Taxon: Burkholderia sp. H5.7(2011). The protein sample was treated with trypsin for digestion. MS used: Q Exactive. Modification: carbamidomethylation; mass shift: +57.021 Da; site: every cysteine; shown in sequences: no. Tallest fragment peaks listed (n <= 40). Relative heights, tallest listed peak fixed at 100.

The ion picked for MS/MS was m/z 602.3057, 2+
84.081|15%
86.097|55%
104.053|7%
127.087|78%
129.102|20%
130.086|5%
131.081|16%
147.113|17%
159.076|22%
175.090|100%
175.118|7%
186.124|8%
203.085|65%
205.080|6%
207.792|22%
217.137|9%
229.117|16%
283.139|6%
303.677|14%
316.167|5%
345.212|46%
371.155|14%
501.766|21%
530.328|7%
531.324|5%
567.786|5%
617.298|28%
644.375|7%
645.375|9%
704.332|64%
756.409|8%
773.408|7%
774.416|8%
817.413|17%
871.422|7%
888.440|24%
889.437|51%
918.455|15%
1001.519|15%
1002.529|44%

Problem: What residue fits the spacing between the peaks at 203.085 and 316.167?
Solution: The gap is 113.082, which matches leucine or isoleucine (L/I), residue mass 113.084.

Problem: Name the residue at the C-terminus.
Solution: Lysine, i.e. K.

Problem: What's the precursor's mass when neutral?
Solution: Subtract 1.00728 from the m/z and multiply the result by 2: 1202.597 Da.

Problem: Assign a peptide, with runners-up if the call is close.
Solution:
1) AMLDENGKPTK: very high

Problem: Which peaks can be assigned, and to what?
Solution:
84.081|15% [K-NH3 immonium]
86.097|55% [L/I immonium]
104.053|7% [M immonium]
127.087|78% [n/a]
129.102|20% [y(1)-H2O]
130.086|5% [y(1)-NH3]
131.081|16% [n/a]
147.113|17% [y(1)]
159.076|22% [n/a]
175.090|100% [a(2)]
175.118|7% [n/a]
186.124|8% [int(GK)]
203.085|65% [b(2)]
205.080|6% [n/a]
207.792|22% [n/a]
217.137|9% [n/a]
229.117|16% [int(LD)]
283.139|6% [n/a]
303.677|14% [n/a]
316.167|5% [b(3)]
345.212|46% [y(3)]
371.155|14% [n/a]
501.766|21% [n/a]
530.328|7% [y(5)]
531.324|5% [n/a]
567.786|5% [n/a]
617.298|28% [n/a]
644.375|7% [y(6)]
645.375|9% [n/a]
704.332|64% [n/a]
756.409|8% [n/a]
773.408|7% [y(7)]
774.416|8% [n/a]
817.413|17% [n/a]
871.422|7% [y(8)-NH3]
888.440|24% [y(8)]
889.437|51% [n/a]
918.455|15% [n/a]
1001.519|15% [y(9)]
1002.529|44% [n/a]

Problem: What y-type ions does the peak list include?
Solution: y1, y3, y5, y6, y7, y8 and y9.

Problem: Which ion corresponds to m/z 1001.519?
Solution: m/z 1001.519 = y(9); the last 9 residues (LDENGKPTK), charge 1+.

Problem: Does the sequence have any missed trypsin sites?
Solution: Missed cleavages: none.

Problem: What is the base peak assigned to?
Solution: m/z 175.090 is a(2): the first 2 residues (AM), charge 1+, minus CO.